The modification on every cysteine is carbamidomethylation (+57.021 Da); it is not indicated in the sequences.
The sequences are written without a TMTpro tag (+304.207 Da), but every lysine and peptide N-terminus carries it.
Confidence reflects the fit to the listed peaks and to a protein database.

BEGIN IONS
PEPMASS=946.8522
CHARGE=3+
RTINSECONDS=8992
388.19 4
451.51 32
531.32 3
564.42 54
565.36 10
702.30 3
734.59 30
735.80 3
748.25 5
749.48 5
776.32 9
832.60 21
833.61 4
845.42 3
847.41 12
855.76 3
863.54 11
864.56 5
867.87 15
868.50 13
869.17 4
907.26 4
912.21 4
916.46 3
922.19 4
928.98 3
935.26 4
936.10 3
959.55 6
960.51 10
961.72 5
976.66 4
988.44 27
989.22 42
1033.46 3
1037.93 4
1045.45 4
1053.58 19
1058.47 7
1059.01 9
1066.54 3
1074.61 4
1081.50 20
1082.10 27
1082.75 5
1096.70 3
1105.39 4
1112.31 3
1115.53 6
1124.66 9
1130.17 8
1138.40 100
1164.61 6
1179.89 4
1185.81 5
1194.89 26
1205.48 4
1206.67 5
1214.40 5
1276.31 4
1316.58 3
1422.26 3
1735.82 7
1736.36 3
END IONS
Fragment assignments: 1138.40 [b18 2+]; 564.42 [y2]; 451.51 [y1]; 734.59 [y4]; 988.44 [b15 2+]; 1194.89 [b19 2+]; 832.60 [b12 2+]; 1081.50 [b17 2+]; 867.87 [b13 2+]; 847.41 [b5]; 863.54 [y5]; 565.36 [y2 iso1]; 960.51 [b6]; 776.32 [b11 2+]; 959.55 [y6-NH3]; 864.56 [y5 iso1]; 1185.81 [b19-H2O 2+]; 748.25 [b4]; 1074.61 [b7]; 1205.48 [b8]; 976.66 [y6]; 702.30 [b10-H2O 2+]; 531.32 [b2-NH3]
Best hit: NEAEVINMSEELAQLEGILK (99%)
Mods: only the fixed ones | Calculated mass: 2837.5342 Da | Bond coverage: 14 of 19 | Source protein: FRY like transcription coactivator (Fryl, F8VQ05) | Position in protein: 2855-2874 | Species: Mus musculus | Precursor neutral mass: 2837.535 Da | Order not shown by the fragments: N1-E4, S9-E11

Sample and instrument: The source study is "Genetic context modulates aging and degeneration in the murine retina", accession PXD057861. organism=Mus musculus. Recorded for this sample: material: retina; mixed conditions: nine mouse strains at 4, 12 and 18 months, both sexes, plus pooled carrier channel. Enzyme: trypsin. MS/MS on Orbitrap Eclipse, fragmentation by CID. The fragment scans are low resolution (about ±0.5 m/z).